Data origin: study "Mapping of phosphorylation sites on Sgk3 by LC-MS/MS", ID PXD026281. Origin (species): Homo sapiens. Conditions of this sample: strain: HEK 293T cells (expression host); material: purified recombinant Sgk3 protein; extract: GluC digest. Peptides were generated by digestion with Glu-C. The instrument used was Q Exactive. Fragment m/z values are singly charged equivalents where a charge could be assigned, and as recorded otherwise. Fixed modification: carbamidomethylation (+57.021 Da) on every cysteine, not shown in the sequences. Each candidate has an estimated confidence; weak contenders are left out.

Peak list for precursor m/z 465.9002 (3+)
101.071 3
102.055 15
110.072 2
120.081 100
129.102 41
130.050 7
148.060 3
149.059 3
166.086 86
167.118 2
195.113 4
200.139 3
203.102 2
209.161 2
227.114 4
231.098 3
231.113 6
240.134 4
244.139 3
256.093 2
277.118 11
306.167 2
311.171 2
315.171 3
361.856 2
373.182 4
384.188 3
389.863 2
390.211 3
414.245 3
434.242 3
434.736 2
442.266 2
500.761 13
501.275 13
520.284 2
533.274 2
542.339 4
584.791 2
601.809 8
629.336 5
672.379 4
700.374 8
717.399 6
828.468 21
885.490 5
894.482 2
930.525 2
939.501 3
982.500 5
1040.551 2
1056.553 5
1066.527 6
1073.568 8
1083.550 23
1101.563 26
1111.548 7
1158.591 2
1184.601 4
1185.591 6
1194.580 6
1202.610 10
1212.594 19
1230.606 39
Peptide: SREKQAKGDTEF
P(correct): 99%
Other possibilities: none close
Mods: none; Formula: C58H94N18O22; Theoretical neutral mass: 1394.6790 Da; Explained intensity: 74%; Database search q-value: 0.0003; Protein match: Calcyclin-binding protein (CACYBP, Q9HB71); Position in protein: 217-228; Neutral mass: 1394.679 Da; Order not fixed by the main ion series: S1-R2
Fragment matches:
101.071 3 Q immonium
102.055 15 E immonium
110.072 2 unknown
120.081 100 F immonium
129.102 41 unknown
130.050 7 unknown
148.060 3 unknown
149.059 3 unknown
166.086 86 y1
167.118 2 unknown
195.113 4 unknown
200.139 3 internal AK
203.102 2 internal TE-CO
209.161 2 unknown
227.114 4 b2-NH3
231.098 3 internal TE
231.113 6 unknown
240.134 4 unknown
244.139 3 b2
256.093 2 unknown
277.118 11 y2-H2O
306.167 2 b5-H2O(2+)
311.171 2 unknown
315.171 3 b5(2+)
361.856 2 unknown
373.182 4 b3
384.188 3 unknown
389.863 2 unknown
390.211 3 unknown
414.245 3 internal REK
434.242 3 b8-H2O(2+)
434.736 2 b8-NH3(2+)
442.266 2 unknown
500.761 13 b9(2+)
501.275 13 b4
520.284 2 unknown
533.274 2 unknown
542.339 4 unknown
584.791 2 unknown
601.809 8 unknown
629.336 5 b5
672.379 4 a6
700.374 8 b6
717.399 6 unknown
828.468 21 b7
885.490 5 b8
894.482 2 unknown
930.525 2 unknown
939.501 3 unknown
982.500 5 b9-H2O
1040.551 2 unknown
1056.553 5 unknown
1066.527 6 unknown
1073.568 8 a10
1083.550 23 b10-H2O
1101.563 26 b10
1111.548 7 unknown
1158.591 2 unknown
1184.601 4 unknown
1185.591 6 unknown
1194.580 6 unknown
1202.610 10 a11
1212.594 19 b11-H2O
1230.606 39 b11